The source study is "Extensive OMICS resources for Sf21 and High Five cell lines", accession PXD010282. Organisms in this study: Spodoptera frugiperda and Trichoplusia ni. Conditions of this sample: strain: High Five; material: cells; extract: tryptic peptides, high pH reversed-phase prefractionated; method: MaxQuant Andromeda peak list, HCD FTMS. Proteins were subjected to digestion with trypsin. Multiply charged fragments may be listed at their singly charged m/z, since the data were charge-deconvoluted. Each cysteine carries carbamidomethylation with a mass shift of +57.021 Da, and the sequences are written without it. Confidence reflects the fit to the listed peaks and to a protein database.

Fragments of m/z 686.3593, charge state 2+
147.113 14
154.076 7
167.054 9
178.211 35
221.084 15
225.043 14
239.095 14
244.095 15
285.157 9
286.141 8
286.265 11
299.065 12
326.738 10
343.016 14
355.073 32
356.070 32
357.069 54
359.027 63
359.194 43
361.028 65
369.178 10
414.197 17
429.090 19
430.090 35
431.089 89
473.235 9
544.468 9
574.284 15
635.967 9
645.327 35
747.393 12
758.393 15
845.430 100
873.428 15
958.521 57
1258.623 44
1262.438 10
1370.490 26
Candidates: {"IGNELSLATNPDK": 0.99}
Chemical formula: C58H98N16O22 | Calculated monoisotopic mass: 1370.7042 Da | Share of listed intensity explained: 36% | Bond coverage: 10 of 12 | Precursor neutral mass: 1370.704 Da | Order not shown by the fragments: G2-N3, P11-D12
Peak annotations: 147.11 (y1), 285.16 (b3), 359.19 (y3), 414.20 (b4), 473.24 (y4), 574.28 (y5), 645.33 (y6), 758.39 (y7), 845.43 (y8), 958.52 (y9), 1258.62 (y12)